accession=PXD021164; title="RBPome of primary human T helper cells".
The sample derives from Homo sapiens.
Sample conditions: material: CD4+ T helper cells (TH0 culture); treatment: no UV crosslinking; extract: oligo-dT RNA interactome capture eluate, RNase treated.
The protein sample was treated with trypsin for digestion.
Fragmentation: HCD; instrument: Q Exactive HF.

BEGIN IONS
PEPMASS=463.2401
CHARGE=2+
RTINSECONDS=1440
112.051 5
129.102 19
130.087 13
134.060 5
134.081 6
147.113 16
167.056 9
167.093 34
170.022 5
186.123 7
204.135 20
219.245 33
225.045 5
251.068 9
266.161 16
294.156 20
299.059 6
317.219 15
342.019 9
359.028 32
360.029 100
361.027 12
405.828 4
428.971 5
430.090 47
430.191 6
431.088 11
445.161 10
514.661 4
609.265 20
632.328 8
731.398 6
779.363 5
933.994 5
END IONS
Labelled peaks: 129.10 y1-H2O | 130.09 y1-NH3 | 147.11 y1 | 167.09 a1 | 186.12 y2-H2O | 204.14 y2 | 266.16 a2 | 294.16 b2 | 317.22 y3 | 609.27 b5 | 632.33 y6 | 731.40 y7 | 779.36 b7
Possible identities:
#1 H[Carbamidomethyl]VAEDLGK (65%)
#2 [Carbamidomethyl]-HVAEDLGK (25%)
Observed mass: 924.466 Da